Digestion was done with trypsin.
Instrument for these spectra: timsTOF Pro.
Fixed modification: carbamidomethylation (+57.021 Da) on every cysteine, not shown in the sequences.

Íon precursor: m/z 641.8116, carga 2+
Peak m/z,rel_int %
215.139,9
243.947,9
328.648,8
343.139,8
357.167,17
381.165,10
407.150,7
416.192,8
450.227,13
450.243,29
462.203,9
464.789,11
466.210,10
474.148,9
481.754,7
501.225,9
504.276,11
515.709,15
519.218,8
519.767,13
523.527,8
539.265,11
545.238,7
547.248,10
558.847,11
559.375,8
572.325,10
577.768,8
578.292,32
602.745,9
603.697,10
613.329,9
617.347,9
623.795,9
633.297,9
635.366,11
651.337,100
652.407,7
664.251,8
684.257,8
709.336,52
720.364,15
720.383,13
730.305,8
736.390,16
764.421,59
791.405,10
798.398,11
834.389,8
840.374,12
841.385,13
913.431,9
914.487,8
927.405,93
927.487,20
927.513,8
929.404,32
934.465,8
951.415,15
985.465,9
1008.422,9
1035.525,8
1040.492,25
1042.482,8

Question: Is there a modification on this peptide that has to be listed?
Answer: Negative.

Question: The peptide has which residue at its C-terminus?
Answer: Arginine, written R.

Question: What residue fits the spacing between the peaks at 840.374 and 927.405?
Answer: Gap 87.031: serine (S), residue mass 87.032.

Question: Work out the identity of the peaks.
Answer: 450.243 [y4] | 578.292 [y5] | 709.336 [y6] | 840.374 [y7] | 927.405 [y8] | 1040.492 [y9] | 215.139 [a2] | 633.297 [precursor-NH3²⁺]

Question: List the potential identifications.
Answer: LEISMMQGFAR
How sure: 99%
Could also be: none in contention

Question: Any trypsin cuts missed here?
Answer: No missed sites.